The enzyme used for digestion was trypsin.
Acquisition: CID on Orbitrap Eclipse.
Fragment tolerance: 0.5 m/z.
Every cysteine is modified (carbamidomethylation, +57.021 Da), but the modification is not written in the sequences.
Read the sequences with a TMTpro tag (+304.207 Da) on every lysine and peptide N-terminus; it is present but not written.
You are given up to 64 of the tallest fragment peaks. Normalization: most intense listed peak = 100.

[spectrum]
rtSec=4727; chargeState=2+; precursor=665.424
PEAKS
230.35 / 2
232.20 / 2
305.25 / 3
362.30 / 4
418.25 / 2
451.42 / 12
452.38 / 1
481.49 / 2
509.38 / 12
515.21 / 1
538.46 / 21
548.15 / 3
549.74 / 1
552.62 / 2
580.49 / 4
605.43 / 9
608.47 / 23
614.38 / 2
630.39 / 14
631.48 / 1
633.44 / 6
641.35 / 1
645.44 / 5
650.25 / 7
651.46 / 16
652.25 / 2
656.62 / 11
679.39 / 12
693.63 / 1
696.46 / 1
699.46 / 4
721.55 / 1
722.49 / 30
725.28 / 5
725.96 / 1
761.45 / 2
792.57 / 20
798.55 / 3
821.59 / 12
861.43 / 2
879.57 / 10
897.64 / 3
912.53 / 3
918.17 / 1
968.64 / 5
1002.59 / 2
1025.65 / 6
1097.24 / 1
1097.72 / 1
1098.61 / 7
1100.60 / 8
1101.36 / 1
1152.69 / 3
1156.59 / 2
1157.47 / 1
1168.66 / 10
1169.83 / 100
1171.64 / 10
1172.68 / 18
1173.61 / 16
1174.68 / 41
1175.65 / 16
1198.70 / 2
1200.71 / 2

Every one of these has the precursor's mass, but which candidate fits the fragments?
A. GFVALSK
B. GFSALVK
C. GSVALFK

Final answer: A, GFVALSK.

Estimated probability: 99%
Explained peaks: 362.30 = b1 | 451.42 = y1 | 452.38 = y1 iso1 | 509.38 = b2 | 538.46 = y2 | 580.49 = a3 | 608.47 = b3 | 633.44 = y3-H2O | 651.46 = y3 | 656.62 = precursor-H2O++ | 679.39 = b4 | 722.49 = y4 | 792.57 = b5 | 821.59 = y5 | 879.57 = b6 | 968.64 = y6